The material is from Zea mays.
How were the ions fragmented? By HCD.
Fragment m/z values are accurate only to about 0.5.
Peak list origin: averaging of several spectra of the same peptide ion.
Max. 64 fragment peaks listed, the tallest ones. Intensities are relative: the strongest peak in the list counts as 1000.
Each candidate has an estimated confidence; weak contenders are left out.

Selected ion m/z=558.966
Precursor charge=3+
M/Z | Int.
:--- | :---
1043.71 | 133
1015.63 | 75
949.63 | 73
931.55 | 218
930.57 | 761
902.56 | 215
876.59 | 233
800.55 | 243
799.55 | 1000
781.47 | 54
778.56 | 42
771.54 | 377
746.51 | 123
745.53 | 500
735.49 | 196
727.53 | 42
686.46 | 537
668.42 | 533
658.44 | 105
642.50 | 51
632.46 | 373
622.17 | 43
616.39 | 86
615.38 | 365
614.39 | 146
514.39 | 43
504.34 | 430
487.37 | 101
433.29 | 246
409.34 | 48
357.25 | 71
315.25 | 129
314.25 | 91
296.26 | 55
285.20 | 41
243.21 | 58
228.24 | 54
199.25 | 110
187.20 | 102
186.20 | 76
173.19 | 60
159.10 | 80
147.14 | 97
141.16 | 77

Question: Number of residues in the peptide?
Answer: 15 residues in total.

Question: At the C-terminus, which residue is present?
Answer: Lysine, K.

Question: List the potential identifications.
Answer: RAEELSLMLQATQGK (99%)

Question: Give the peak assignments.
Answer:
ion	m/z
y1	147.14
y2-H2O	186.20
y2-NH3	187.20
b2	228.24
y3-H2O	314.25
y3-NH3	315.25
b3	357.25
y4	433.29
y5-NH3	487.37
y5	504.34
y6-H2O	614.39
y6-NH3	615.38
y6-NH3 iso1	616.39
b11 2+	622.17
y6	632.46
a6	658.44
b6-H2O	668.42
b6	686.46
y7	745.53
y7 iso1	746.51
b7-H2O	781.47
b7	799.55
b7 iso1	800.55
y8	876.59
a8	902.56
b8	930.57
b8 iso1	931.55
b9	1043.71

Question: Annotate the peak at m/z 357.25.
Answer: The identity of the m/z 357.25 peak is b3: the first 3 residues (RAE), charge 1+.